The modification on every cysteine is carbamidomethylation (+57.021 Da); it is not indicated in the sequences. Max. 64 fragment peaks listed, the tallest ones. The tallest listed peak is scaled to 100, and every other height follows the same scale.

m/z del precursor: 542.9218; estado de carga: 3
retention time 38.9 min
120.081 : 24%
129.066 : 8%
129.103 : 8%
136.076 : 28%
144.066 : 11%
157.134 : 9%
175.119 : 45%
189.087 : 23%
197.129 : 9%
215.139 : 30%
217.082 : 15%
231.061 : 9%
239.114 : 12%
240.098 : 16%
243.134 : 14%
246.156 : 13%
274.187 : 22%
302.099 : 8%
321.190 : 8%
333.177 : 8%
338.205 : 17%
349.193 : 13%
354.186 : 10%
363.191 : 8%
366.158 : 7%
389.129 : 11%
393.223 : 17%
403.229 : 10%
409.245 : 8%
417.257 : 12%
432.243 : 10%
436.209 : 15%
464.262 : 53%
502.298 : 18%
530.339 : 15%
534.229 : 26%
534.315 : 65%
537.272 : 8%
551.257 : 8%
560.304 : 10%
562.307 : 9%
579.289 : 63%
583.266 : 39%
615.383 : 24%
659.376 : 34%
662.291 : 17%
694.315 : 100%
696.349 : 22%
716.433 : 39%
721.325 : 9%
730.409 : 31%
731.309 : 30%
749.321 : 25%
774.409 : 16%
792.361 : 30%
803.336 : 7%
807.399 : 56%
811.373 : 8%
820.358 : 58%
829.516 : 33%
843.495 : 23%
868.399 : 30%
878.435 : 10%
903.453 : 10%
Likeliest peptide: FRDDQSALDDAFAR
ID confidence: confident, 99%
Also possible: none
Mods: none | Chemical formula: C69H103N21O25 | Monoisotopic mass: 1625.7434 Da | Error: +0.1 ppm | Bond coverage: 10 of 13
Fragment ions:
- immonium F, 120.08
- y1, 175.12
- y2, 246.16
- DDA internal, 302.10
- b6-H2O++, 366.16
- y3, 393.22
- y4, 464.26
- b4, 534.23
- y5, 579.29
- b5, 662.29
- y6, 694.32
- a6, 721.33
- b6-H2O, 731.31
- b6, 749.32
- a7, 792.36
- b7-NH3, 803.34
- y7, 807.40
- b7, 820.36
- y8, 878.44
Looks chimeric with: DTGDIFCTR (2+), giving b2 217.08, b4 389.13, y4 583.27, y5 696.35, y6 811.37, y7 868.40

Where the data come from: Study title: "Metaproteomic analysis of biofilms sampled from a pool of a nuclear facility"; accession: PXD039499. Bead-beating extraction, short SDS-PAGE band, reduction and alkylation, trypsin digestion; nanoLC on C18, 60 min gradient, Q Exactive HF data-dependent top20. Sample conditions: organism: biofilm bacterial community (Sphingomonas, Caulobacter, Acidovorax); material: biofilm scraped from pool wall; setting: storage pool for radioactive materials in a nuclear facility. Peptides were produced with trypsin as the protease. Spectrometer: Q Exactive HF.